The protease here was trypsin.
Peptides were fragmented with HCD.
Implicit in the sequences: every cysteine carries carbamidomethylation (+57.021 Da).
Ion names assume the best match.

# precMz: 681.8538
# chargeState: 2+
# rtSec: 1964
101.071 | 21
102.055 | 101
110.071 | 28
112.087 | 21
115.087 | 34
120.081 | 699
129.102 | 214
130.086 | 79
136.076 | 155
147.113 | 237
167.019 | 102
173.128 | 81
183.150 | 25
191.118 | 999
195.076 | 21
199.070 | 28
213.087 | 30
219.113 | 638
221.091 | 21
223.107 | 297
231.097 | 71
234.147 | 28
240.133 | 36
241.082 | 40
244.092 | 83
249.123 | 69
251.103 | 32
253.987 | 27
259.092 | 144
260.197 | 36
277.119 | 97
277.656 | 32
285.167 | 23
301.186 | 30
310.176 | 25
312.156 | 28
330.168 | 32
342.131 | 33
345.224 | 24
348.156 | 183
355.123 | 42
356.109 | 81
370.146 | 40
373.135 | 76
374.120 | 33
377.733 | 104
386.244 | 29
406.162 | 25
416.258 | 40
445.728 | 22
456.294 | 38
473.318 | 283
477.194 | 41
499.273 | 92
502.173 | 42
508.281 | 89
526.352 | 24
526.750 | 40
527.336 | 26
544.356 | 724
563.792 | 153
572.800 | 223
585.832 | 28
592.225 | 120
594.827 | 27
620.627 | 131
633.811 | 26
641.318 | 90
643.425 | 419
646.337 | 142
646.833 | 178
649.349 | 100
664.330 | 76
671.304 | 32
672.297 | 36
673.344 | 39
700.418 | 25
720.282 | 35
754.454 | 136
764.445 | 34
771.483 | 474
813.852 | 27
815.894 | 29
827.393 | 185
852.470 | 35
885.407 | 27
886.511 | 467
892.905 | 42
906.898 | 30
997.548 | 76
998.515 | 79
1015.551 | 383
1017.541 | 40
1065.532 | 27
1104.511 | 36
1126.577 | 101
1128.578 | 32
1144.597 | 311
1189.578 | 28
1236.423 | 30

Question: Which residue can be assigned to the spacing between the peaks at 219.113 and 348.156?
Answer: A residue mass of 129.043, that of glutamate (E), matches the observed gap of 129.043.

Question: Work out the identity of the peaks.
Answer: y(1) at 147.113, y(2) at 260.197, y(4) at 473.318, y(5) at 544.356, y(6) at 643.425, y(7) at 771.483, y(7) 2+ at 386.244, y(8) at 886.511, y(9) at 1015.551, y(9) 2+ at 508.281, y(10) at 1144.597, y(10) 2+ at 572.800, y(11) 2+ at 646.337, b(2) at 219.113, b(3) at 348.156, b(4) at 477.194, b(5) at 592.225, b(6) at 720.282, y(1)-H2O at 129.102, y(1)-NH3 at 130.086, y(4)-NH3 at 456.294, y(7)-NH3 at 754.454, y(7)-NH3 2+ at 377.733, y(9)-H2O at 997.548, y(9)-H2O 2+ at 499.273, y(10)-H2O at 1126.577, y(10)-H2O 2+ at 563.792, a(2) at 191.118, prec-NH3 2+ at 673.344, internal EE-CO at 231.097, internal EE-H2O at 241.082, internal DQ at 244.092, internal FE-CO at 249.123, internal EE at 259.092, internal FE at 277.119, internal AGR at 285.167, internal EDQ-H2O at 355.123, internal EED-H2O at 356.109, internal EDQ at 373.135, internal EED at 374.120, internal FEE at 406.162, immonium Q at 101.071, immonium E at 102.055, immonium R-NH3 at 112.087, immonium F at 120.081, y(11) 2+ isotope at 646.833

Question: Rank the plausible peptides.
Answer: AFEEDQVAGRLK
Match confidence: 0.99